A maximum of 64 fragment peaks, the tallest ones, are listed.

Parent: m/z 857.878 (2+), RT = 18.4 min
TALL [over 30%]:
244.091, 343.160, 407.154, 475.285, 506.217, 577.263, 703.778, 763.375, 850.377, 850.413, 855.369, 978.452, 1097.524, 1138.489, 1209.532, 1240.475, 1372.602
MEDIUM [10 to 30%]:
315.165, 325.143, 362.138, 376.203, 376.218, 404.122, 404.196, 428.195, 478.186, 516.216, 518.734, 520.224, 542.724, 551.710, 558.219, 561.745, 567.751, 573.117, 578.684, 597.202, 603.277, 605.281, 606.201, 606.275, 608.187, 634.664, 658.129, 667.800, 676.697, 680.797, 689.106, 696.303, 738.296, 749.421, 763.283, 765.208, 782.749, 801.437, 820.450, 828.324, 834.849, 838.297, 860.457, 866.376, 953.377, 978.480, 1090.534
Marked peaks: y3 +QTK at 376.218 | y4 +V at 475.285 | y7 +C[+57.0215]GA at 763.375 | y8 +S at 850.413 | y9 +Q at 978.480 | y10 +C[+57.0215] at 1138.489 | y11 +A at 1209.532 | y11^2 at 605.281 | y12 +Y at 1372.602 | b3 +DGA at 244.091 | b4 +V at 343.160 | b5 +Y at 506.217 | b6 +A at 577.263 | b12 at 1240.475 | a4 at 315.165
Putative peptide: DGAVYAC[+57.0215]QSC[+57.0215]GAVQTK (near certain)
Modified residues: carbamidomethylation on C7 and carbamidomethylation on C10
Chemical formula: C69H111N21O26S2
Calculated monoisotopic mass: 1713.7451 Da
Residues whose order the peaks leave open: D1-A3, C10-A12, Q14-K16

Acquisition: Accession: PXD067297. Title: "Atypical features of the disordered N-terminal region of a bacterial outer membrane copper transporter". The sample analysed here came from Caulobacter vibrioides NA1000. Recorded for this sample: strain: NA1000; medium: PYE. The digest was prepared with trypsin. The measurements were made on timsTOF Pro.